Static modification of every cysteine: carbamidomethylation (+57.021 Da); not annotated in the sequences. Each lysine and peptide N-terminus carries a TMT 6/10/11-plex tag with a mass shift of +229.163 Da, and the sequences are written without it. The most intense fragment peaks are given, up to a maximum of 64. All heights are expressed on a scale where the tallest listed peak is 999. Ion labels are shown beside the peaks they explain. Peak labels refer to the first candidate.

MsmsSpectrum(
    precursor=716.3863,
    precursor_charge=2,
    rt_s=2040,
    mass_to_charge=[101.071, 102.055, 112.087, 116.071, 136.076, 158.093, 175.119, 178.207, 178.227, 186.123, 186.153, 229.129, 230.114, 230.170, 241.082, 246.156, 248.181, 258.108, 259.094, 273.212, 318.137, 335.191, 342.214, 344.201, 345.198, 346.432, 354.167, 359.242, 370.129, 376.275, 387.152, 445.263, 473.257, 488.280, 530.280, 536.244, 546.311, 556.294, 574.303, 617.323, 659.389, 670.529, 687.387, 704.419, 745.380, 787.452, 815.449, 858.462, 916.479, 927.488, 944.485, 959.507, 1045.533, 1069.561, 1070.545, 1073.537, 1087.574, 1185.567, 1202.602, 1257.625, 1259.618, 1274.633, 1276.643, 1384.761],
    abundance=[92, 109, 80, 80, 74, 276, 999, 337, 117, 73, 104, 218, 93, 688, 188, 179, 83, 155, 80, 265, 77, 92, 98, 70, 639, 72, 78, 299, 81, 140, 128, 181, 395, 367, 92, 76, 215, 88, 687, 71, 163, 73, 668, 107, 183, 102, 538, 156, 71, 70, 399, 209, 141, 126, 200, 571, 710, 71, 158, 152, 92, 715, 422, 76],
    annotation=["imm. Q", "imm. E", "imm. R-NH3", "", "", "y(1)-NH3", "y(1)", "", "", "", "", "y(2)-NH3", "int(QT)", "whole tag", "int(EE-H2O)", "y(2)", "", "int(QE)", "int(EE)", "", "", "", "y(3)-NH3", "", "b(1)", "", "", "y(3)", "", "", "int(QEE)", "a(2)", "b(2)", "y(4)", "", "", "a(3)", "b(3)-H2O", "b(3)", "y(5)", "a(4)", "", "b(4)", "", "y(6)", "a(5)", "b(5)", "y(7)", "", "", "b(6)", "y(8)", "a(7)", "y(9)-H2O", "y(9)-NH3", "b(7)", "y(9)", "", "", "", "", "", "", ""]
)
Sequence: DQTLQEELAR [99%]
Chemical formula: C57[13C]4H103N16[15N]O22 | Calculated mass: 1430.7568 Da | Mass error: +0.9 ppm | Bond coverage: 9 of 9 | From protein: Alpha-actinin-3 (Actn3, O88990) | Organism: Mus musculus | Observed mass: 1430.758 Da | Order taken from the database: none

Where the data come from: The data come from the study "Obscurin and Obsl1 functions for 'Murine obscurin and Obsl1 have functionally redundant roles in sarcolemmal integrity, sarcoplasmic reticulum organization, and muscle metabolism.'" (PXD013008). Taxon: Mus musculus. Whole muscle lysed, acto-myosin removed by precipitation, trypsin digest, isobaric TMT labelling, pooled and fractionated by high pH reverse phase; nano UPLC C18 on Orbitrap with HCD and EThcD fragmentation. Sample details: run type: fraction series; material: tibialis anterior muscle. Proteins were digested with trypsin. For these measurements the instrument was LTQ Orbitrap Elite and fragmentation was done by HCD.